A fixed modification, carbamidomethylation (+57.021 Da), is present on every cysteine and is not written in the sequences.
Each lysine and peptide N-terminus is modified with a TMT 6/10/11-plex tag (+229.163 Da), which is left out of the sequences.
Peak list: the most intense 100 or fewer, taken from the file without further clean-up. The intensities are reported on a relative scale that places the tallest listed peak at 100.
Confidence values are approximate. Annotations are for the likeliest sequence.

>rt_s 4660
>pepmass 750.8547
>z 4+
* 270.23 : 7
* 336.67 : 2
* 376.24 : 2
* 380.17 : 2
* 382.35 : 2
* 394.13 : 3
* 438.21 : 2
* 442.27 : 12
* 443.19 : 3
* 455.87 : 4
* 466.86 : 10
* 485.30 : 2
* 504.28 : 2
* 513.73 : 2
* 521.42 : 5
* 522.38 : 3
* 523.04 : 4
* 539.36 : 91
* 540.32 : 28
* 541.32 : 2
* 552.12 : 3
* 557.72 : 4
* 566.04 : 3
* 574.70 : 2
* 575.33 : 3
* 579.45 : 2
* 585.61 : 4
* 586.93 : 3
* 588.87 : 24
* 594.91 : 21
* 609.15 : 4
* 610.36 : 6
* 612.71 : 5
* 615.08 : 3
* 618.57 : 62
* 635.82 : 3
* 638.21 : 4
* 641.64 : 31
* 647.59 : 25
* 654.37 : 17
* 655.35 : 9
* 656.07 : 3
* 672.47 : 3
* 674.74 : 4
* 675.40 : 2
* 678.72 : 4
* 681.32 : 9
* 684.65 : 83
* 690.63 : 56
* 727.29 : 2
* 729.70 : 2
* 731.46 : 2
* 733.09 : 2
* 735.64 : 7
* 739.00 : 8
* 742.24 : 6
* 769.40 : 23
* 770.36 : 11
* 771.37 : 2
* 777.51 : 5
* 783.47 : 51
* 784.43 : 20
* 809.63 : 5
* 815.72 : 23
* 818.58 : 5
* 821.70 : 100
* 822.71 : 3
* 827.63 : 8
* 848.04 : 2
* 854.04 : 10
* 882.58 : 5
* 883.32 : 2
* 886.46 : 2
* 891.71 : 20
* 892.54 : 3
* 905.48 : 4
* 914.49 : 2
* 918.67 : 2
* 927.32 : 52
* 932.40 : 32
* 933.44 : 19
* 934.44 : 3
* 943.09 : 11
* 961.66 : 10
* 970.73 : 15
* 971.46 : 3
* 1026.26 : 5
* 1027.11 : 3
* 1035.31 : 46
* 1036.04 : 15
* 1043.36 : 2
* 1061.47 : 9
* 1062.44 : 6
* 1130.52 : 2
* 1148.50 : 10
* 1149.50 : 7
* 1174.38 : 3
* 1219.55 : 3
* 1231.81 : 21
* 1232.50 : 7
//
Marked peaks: 442.27 = y4, 539.36 = y5, 654.37 = y6, 769.40 = y7, 932.40 = y8, 466.86 = y8 2+, 1061.47 = y9, 1148.50 = y10, 1219.55 = y11, 827.63 = b14 2+, 891.71 = b15 2+, 594.91 = b15 3+, 927.32 = b16 2+, 618.57 = b16 3+, 970.73 = b17 2+, 647.59 = b17 3+, 1035.31 = b18 2+, 690.63 = b18 3+, 1231.81 = b21 2+, 821.70 = b21 3+, 854.04 = b22 3+, 943.09 = b25 3+, 914.49 = y8-H2O, 961.66 = b17-H2O 2+, 783.47 = b20 3+ or b13 2+, 443.19 = y4 isotope, 540.32 = y5 isotope, 770.36 = y7 isotope, 933.44 = y8 isotope, 1062.44 = y9 isotope, 1149.50 = y10 isotope
Putative peptide: AHGGPNFMMHSGISQASEYDDPPGLR (prob. 0.99)
Mods: only the fixed ones
Formula: C126[13C]4H195N36[15N]O41S2
Calculated monoisotopic mass: 2999.3857 Da
Precursor error: +1.3 ppm
Intensity explained: 65%
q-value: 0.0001
Order not shown by the fragments: A1-S14, P23-L25

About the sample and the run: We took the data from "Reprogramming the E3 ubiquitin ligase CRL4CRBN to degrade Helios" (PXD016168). Sample from Homo sapiens. Digest: trypsin. Measured on Orbitrap Fusion Lumos (CID). Fragment m/z values are accurate only to about 0.5.